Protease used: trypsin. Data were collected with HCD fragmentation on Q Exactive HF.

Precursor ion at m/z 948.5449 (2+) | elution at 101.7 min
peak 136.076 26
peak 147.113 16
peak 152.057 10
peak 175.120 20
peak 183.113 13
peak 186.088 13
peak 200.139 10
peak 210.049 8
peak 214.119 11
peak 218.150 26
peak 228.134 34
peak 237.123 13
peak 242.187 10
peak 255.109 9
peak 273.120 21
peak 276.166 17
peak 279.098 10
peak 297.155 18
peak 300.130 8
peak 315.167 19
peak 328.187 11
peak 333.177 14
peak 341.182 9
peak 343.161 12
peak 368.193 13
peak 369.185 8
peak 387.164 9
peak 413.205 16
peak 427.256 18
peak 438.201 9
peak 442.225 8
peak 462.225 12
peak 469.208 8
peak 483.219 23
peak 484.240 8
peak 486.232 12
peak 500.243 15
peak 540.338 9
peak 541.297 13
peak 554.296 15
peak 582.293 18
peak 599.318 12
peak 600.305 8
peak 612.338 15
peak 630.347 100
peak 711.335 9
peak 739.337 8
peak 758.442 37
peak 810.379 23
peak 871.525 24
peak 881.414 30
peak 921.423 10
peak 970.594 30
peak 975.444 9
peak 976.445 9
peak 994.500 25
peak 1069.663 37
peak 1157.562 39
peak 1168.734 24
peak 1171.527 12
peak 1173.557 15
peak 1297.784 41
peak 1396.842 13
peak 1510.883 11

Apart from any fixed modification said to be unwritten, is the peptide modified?
Modifications to report: none.

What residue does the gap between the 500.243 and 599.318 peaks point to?
Delta = 99.075; match: valine (V) (residue mass 99.068).

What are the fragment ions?
- 147.11: y1
- 186.09: int(AN)
- 200.14: a2
- 214.12: int(NV)
- 218.15: y2
- 228.13: b2
- 242.19: int(IK)
- 255.11: int(NSA-H2O)
- 273.12: int(NSA)
- 297.16: b3-H2O
- 315.17: b3
- 328.19: int(VEV)
- 333.18: y3
- 343.16: int(NVE)
- 368.19: b4-H2O
- 387.16: int(NSAN)
- 413.21: int(PTVD)
- 427.26: int(VEVV)
- 483.22: b5-NH3
- 484.24: int(PTVDA)
- 500.24: b5
- 582.29: b6-NH3
- 599.32: b6
- 612.34: y6-H2O
- 630.35: y6
- 711.34: b7-NH3
- 758.44: y7
- 871.53: y8
- 970.59: y9
- 1069.66: y10
- 1168.73: y11
- 1297.78: y12
- 1396.84: y13
- 1510.88: y14

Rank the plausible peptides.
LNSANVEVVVIKPTVDAK [very strong]

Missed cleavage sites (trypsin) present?
None present.

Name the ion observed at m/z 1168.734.
Ion y11 is the peak at m/z 1168.734: the last 11 residues (VVVIKPTVDAK), charge 1+.

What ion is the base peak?
The peak at m/z 630.347 is the ion y6, which here means the last 6 residues (PTVDAK), charge 1+.